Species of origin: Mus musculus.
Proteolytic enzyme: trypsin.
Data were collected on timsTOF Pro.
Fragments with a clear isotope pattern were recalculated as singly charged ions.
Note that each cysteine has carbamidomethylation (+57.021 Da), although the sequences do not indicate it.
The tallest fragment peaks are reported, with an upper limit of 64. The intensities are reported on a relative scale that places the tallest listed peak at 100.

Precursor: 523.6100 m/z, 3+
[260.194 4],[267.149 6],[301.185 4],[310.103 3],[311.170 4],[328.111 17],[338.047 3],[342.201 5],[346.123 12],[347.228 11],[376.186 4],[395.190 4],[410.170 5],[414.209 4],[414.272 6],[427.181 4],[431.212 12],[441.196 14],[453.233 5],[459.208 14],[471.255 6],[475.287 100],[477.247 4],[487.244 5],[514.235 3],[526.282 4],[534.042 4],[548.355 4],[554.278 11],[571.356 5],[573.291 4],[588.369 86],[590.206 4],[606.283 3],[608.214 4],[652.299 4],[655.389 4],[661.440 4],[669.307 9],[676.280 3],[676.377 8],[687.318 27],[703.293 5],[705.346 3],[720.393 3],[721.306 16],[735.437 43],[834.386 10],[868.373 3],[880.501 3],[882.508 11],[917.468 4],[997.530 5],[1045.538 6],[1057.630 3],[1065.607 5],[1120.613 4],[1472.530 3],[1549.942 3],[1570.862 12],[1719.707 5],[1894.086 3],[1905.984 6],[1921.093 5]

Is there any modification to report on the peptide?
Modifications to report: none.

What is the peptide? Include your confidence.
ESEIIDFFLGASLK (very high)

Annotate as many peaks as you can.
* 260.194 = y2 +LK
* 347.228 = y3 +S
* 475.287 = y5 +GA
* 588.369 = y6 +L
* 735.437 = y7 +F
* 882.508 = y8 +F
* 997.530 = y9 +D
* 720.393 = y13^2+
* 346.123 = b3 +ESE
* 459.208 = b4 +I
* 687.318 = b6 +ID
* 834.386 = b7 +F
* 328.111 = b3-H2O
* 441.196 = b4-H2O
* 554.278 = b5-H2O
* 669.307 = b6-H2O
* 431.212 = a4
* 342.201 = IID internal
* 376.186 = IDF internal
* 410.170 = DFF internal

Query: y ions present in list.
y2, y3, y5, y6, y7, y8, y9 and y13.

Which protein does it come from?
Small ribosomal subunit protein uS5 (Rps2, P25444), residues 90 to 103 (other genes whose proteins hold it: 1).

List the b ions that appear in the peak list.
b3, b4, b6 and b7.

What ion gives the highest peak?
Ion: y5. m/z: 475.287. Corresponds to the last 5 residues (GASLK), charge 1+.